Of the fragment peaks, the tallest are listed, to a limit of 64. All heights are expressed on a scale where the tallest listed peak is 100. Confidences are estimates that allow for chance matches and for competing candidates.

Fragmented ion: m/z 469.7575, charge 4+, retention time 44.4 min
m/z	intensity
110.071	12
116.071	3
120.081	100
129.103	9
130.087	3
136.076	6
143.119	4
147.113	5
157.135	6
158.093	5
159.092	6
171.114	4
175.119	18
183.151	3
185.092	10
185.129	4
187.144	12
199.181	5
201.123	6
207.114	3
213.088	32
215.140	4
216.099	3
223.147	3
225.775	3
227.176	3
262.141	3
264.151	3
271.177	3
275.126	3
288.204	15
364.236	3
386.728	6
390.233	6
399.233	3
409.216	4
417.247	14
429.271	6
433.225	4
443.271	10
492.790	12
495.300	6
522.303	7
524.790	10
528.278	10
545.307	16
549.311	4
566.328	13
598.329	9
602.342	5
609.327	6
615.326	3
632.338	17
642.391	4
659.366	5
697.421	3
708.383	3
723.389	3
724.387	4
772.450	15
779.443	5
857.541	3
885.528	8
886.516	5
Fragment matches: 110.071 (imm(H)); 120.081 (imm(F)); 143.119 (internal IG-CO); 158.093 (y1-NH3); 171.114 (internal IG); 175.119 (y1); 185.092 (internal PD-CO); 187.144 (internal TI-CO); 199.181 (a2); 213.088 (internal PD); 215.140 (internal TI); 216.099 (internal SQ); 227.176 (b2); 264.151 (y4-H2O++); 271.177 (y2-NH3); 275.126 (internal HH); 288.204 (y2); 364.236 (b3); 386.728 (b7++); 399.233 (y3-H2O); 417.247 (y3); 443.271 (b8++); 528.278 (y4-NH3); 545.307 (y4); 549.311 (b10++); 602.342 (b5); 632.338 (y5); 697.421 (b6-H2O); 772.450 (b7); 857.541 (a8); 885.528 (b8)
Candidates: {"ILHHTIGLPDFSQELR": "70%", "ILHHTIGIPDFSQELR": "30%"}
These differ only by I and L, which have the same mass.
Precursor neutral mass: 1875.001 Da

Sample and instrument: Species sampled: Triticum aestivum. Sample details: material: protoplasts; genotype: transient expression of TaSGT1-GFP; treatment: bait TaSGT1-GFP; time: 16 h after transfection; extract: immunoprecipitation eluate. Digestion enzyme: trypsin. The technique used to fragment the peptides was HCD.